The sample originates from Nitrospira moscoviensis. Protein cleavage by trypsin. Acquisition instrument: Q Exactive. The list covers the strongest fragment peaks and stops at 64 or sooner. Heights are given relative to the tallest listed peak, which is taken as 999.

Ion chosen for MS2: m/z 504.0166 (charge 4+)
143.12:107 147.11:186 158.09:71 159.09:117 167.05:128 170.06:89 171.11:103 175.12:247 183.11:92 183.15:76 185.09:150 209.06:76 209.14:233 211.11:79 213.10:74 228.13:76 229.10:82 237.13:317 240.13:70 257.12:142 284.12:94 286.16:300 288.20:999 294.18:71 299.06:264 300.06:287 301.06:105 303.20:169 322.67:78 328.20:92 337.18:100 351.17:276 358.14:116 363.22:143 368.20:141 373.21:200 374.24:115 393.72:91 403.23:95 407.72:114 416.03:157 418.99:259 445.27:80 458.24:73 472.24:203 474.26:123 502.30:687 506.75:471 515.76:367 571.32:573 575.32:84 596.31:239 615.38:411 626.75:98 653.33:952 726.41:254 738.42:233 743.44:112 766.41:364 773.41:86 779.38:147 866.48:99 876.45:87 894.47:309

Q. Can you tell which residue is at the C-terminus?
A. R, arginine.

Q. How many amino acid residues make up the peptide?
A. 19 residues.

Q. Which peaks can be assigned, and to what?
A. 158.09 is y1-NH3; 175.12 is y1; 209.14 is a2; 237.13 is b2; 284.12 is PAD internal; 286.16 is y5^2; 288.20 is y2; 322.67 is b6^2; 351.17 is b7^2; 403.23 is y3; 407.72 is b8^2; 472.24 is b9^2; 474.26 is y4; 506.75 is b10-H2O^2; 515.76 is b10^2; 571.32 is y5; 773.41 is y7

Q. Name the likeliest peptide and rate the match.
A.
1. HVVGNHGLESPLTTPADLR 99%
Likely interfering peptide: RPNIDGLQLGAAGVK/3 at m/z 503.62, with 147.11 is y1; 303.20 is y3; 368.20 is b3; 374.24 is y4; 445.27 is y5; 502.30 is y6; 596.31 is b5; 615.38 is y7; 653.33 is b6; 743.44 is y8; 766.41 is b7; 894.47 is b8